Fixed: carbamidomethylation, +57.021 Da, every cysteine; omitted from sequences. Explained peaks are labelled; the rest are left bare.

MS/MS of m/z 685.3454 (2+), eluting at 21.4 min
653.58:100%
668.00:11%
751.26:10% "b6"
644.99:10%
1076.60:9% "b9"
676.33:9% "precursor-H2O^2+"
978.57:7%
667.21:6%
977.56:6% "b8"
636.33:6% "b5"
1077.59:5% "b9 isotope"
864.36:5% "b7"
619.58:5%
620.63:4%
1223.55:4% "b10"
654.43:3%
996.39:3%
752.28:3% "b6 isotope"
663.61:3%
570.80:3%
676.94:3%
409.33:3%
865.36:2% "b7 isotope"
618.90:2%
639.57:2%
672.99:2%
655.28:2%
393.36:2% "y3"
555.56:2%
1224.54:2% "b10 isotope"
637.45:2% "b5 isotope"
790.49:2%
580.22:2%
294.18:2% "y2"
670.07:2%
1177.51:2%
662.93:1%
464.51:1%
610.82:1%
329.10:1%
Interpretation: SYRNDDIIVM(+15.99)K, 99%
Modified residues: oxidation on M10; Calculated monoisotopic mass: 1368.6708 Da; Bond coverage: 6 of 10; Protein: Aminopeptidase, putative (Tb11.02.4440, Q385B0); Residues: 350-360; Protein's organism: Trypanosoma brucei; Observed mass: 1368.676 Da; Order not shown by the fragments: S1-D5

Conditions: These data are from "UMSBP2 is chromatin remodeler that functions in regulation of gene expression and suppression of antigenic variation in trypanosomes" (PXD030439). This one is from Trypanosoma brucei. Cell lysate passed over TbUMSBP2 affinity column; high-salt eluates separated by SDS-PAGE, bands excised and trypsin-digested; peptides analysed by LC-MS/MS on LTQ Orbitrap. Digestion enzyme: trypsin. Note that the data were acquired on LTQ Orbitrap with CID fragmentation. Fragment masses are of low resolution, good to about 0.5 m/z.